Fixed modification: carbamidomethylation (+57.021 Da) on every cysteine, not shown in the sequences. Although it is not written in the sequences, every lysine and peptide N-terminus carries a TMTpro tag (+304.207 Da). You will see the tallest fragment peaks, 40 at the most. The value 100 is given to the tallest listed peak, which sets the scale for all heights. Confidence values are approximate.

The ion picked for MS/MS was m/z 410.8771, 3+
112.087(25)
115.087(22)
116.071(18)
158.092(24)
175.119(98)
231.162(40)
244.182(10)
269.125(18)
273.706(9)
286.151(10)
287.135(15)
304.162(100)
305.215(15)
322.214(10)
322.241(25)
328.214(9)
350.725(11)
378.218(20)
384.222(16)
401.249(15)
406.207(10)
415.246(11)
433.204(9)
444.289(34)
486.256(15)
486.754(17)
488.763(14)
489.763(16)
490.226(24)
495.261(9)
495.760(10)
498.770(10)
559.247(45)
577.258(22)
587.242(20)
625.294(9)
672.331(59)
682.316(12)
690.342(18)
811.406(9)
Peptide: RLS[+79.9663]GEER
Confidence: secure
Modified residues: phosphorylation on S3; Chemical formula: C41[13C]7H85N14[15N]2O19P; Calculated mass: 1229.6090 Da; Error: +0.4 ppm; Share of listed intensity explained: 58%; Cleavages seen: 5 of 6; From protein: M-phase phosphoprotein 8 (MPHOSPH8, Q99549); Species: Homo sapiens
Peak assignments:
mz,ion
175.119,y1
304.162,y2
433.204,y3
490.226,y4
231.162,b1²⁺
158.092,y1-NH3
286.151,y2-H2O
287.135,y2-NH3
559.247,y5-H3PO4
672.331,y6-H3PO4
322.214,b3-H3PO4²⁺
350.725,b4-H3PO4²⁺
415.246,b5-H3PO4²⁺
378.218,precursor-H3PO4³⁺
112.087,imm R-NH3
305.215,cleaved tag

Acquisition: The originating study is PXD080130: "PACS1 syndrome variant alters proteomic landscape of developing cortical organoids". The specimen is from Homo sapiens. Recorded for this sample: material: cortical organoids. Proteolytic enzyme: trypsin. Instrument = Orbitrap Fusion Lumos; fragmentation = HCD.